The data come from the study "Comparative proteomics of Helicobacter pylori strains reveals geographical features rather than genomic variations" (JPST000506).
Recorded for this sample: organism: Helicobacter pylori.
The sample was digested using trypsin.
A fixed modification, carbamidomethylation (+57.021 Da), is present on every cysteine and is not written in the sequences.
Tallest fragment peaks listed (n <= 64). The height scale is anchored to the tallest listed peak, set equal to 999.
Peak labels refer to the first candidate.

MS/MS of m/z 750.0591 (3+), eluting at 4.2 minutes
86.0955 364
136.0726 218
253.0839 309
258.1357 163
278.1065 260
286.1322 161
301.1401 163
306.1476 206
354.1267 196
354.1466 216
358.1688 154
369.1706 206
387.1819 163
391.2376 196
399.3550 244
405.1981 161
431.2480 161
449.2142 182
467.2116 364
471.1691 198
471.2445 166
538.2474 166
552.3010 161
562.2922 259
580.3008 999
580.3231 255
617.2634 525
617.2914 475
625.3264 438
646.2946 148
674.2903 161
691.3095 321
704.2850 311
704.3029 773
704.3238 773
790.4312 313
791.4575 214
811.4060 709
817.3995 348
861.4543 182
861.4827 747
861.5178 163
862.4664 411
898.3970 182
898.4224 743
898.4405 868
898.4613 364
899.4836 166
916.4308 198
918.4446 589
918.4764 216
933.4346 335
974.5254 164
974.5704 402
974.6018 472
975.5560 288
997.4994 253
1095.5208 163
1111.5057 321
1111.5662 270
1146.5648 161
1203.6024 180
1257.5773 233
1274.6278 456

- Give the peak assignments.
  b(5) at 580.30, y(8) at 898.44, b(8) at 861.48, y(7) at 811.41, y(11) at 1274.63, y(5) at 625.33, b(9) at 974.57, imm L/I at 86.10, b(7) at 790.43, y(10) at 1111.57, b(5)-18 at 562.29, y(9) at 997.50, y(11)-17 at 1257.58, b(3) at 354.15, y(3) at 391.24, b(4)-18 at 449.21, b(8)(2+) at 431.25

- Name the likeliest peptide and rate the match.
  DHTLLPLALYNVSGEYAMLK, 99%

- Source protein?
  Delta-aminolevulinic acid dehydratase (hemB, P56074, Helicobacter pylori), residues 260 to 279.

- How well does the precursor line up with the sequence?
  The error is -2.4 ppm relative to the theoretical m/z of 750.0609.